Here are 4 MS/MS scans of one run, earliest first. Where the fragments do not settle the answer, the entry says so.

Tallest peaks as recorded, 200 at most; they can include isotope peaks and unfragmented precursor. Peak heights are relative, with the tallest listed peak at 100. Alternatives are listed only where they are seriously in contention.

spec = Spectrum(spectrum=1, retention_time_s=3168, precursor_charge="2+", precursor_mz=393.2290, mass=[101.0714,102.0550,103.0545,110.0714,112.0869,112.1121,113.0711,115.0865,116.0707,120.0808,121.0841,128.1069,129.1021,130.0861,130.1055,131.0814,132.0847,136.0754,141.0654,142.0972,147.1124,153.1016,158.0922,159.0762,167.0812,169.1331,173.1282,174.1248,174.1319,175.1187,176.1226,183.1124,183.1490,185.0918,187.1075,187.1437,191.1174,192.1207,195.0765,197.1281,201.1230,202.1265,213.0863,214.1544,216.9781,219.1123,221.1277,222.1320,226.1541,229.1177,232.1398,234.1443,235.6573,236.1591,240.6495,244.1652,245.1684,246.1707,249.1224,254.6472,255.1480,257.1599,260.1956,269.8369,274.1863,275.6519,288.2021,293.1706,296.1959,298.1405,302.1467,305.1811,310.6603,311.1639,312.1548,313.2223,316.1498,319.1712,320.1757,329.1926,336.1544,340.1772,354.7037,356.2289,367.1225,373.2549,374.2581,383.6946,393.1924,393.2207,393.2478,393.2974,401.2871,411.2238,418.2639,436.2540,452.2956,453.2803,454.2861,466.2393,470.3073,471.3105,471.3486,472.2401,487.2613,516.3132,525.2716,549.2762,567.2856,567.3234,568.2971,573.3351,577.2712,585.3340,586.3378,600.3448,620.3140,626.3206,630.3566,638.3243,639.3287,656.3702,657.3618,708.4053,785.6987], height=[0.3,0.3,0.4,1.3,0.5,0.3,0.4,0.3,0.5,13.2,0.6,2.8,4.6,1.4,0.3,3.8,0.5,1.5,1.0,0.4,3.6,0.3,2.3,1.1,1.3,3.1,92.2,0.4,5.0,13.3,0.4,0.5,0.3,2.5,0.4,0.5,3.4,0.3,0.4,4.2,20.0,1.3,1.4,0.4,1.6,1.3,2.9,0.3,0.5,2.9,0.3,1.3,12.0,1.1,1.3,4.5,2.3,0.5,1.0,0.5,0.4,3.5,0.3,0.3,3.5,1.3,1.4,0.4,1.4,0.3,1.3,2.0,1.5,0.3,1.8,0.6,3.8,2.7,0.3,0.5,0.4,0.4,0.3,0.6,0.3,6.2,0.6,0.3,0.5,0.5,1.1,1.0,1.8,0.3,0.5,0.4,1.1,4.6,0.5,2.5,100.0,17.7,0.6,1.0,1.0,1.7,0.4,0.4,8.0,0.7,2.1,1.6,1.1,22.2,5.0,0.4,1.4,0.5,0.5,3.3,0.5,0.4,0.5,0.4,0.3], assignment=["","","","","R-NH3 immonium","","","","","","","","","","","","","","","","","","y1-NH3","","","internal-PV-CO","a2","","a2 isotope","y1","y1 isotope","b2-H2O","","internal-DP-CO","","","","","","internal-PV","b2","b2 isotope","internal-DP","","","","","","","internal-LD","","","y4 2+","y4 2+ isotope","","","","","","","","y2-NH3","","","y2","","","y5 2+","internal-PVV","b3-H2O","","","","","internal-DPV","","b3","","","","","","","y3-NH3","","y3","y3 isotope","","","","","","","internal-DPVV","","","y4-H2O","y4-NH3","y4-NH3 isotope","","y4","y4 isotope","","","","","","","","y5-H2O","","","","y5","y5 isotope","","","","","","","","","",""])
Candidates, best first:
  SLDPVVR (85%)
Mods: none
Matched intensity: 75%
Backbone bonds with an ion: 5 of 6
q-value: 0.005
Precursor neutral mass: 784.443 Da

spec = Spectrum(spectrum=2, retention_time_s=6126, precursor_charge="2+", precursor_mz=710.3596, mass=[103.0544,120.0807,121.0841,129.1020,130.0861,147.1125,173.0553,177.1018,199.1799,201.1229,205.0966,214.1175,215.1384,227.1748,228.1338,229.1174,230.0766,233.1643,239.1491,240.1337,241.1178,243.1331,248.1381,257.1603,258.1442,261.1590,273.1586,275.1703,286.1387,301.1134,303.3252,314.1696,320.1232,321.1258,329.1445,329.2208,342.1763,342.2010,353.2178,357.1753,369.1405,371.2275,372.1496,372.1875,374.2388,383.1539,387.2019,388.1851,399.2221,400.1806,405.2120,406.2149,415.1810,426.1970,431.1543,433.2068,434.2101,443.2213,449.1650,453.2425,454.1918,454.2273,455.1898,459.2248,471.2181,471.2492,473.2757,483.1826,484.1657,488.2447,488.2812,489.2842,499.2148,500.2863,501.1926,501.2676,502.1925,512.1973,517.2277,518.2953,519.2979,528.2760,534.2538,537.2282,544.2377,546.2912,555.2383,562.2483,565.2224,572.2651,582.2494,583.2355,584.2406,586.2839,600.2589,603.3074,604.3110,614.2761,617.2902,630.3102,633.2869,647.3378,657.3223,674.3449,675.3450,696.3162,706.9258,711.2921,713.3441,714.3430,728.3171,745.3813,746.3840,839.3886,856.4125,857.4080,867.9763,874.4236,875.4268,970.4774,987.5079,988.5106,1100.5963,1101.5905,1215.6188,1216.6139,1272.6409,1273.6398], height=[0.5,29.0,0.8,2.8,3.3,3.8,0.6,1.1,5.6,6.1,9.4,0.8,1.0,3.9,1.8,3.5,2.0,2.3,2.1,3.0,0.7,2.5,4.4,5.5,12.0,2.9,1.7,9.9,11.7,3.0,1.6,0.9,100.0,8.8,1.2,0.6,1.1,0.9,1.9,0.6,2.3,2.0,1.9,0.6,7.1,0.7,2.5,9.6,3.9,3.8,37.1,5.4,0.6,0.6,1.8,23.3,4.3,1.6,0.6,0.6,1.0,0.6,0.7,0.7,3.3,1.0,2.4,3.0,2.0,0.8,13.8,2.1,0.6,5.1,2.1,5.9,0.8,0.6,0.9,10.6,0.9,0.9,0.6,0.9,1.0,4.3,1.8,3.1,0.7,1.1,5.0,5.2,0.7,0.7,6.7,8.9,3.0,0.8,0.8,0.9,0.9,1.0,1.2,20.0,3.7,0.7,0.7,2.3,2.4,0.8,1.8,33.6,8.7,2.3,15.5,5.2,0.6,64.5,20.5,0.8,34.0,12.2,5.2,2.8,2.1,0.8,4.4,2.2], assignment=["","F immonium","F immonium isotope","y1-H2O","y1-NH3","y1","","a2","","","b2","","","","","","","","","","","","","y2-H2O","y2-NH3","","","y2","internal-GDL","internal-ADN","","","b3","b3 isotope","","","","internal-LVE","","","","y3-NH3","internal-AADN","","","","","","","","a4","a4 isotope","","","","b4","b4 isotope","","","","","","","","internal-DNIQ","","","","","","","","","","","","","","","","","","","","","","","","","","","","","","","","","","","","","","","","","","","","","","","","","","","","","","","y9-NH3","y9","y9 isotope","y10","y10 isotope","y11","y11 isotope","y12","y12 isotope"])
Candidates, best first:
  FGDLVEAADNIQK (95%)
Mods: none
Matched intensity: 48%
Backbone bonds with an ion: 6 of 12
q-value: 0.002
Precursor neutral mass: 1418.705 Da

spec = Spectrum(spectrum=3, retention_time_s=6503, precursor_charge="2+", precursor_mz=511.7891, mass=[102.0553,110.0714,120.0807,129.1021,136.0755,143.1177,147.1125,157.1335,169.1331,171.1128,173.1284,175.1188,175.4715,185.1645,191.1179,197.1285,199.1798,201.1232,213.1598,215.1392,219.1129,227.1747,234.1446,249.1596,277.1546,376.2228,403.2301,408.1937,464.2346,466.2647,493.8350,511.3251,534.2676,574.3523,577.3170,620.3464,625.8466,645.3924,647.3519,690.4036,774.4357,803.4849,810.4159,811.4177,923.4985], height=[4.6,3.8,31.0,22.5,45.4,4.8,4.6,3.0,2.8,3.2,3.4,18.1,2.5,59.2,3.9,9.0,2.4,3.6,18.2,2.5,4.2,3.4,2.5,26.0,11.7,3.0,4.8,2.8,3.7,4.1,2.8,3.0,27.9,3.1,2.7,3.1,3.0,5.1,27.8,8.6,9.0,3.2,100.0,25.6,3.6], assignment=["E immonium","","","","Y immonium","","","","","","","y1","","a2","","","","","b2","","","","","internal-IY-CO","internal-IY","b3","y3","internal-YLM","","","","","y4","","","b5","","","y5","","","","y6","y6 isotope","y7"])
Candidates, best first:
  VIYLMVER (95%)
Mods: none
Matched intensity: 70%
Backbone bonds with an ion: 6 of 7
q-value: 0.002
Precursor neutral mass: 1021.564 Da

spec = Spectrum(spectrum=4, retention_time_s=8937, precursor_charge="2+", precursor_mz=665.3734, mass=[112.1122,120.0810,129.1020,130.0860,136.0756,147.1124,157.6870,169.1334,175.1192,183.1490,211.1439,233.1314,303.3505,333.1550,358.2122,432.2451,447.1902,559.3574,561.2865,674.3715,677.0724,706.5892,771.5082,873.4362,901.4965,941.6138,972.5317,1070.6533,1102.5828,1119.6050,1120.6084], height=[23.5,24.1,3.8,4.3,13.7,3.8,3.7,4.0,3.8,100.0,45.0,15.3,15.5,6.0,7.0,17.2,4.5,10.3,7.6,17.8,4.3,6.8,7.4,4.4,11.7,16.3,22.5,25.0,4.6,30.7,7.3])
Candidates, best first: no reliable match
Precursor neutral mass: 1328.732 Da
Part of the spectrum fits: M[Oxidation]IEGLLVGLLTR, charge 2, m/z 665.89; its peaks: y1 175.1192, b4 447.1902, y5 559.3574, y7 771.5082, y9 941.6138, y10 1070.6533

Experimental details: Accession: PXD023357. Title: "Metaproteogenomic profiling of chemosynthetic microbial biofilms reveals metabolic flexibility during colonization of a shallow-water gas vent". Metaproteogenomic study of filamentous chemosynthetic microbial biofilms at a shallow-water CO2/H2S gas vent, comparing a young biofilm (grown 4 days on glass slides) with an established filament community on rocks. One sample of each stage was analysed by label-free metaproteomics, with metagenomes used for protein identification. Cleavage enzyme: trypsin.